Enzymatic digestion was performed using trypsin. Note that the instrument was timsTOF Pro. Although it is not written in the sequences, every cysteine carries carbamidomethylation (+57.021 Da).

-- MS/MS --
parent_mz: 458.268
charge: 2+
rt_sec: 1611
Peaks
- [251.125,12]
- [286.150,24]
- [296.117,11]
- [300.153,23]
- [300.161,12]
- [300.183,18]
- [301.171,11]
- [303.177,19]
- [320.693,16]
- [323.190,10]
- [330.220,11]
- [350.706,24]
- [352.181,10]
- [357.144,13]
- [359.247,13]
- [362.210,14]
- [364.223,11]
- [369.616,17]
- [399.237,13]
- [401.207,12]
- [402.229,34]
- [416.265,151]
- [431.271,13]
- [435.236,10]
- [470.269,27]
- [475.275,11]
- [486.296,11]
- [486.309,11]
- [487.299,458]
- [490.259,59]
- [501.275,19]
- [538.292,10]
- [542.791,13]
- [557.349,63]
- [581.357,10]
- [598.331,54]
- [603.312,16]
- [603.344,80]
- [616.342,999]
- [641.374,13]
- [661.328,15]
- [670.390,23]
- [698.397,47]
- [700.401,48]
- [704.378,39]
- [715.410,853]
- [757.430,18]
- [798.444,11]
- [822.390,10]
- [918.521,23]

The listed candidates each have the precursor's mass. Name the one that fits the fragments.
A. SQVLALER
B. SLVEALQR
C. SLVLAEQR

It is B, SLVEALQR.

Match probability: 0.99
Peak identities: 286.150 y2-NH3; 300.153 VEA internal; 300.161 y5-NH3++; 303.177 y2; 399.237 y3-NH3; 416.265 y3; 470.269 y4-NH3; 487.299 y4; 598.331 y5-H2O; 616.342 y5; 715.410 y6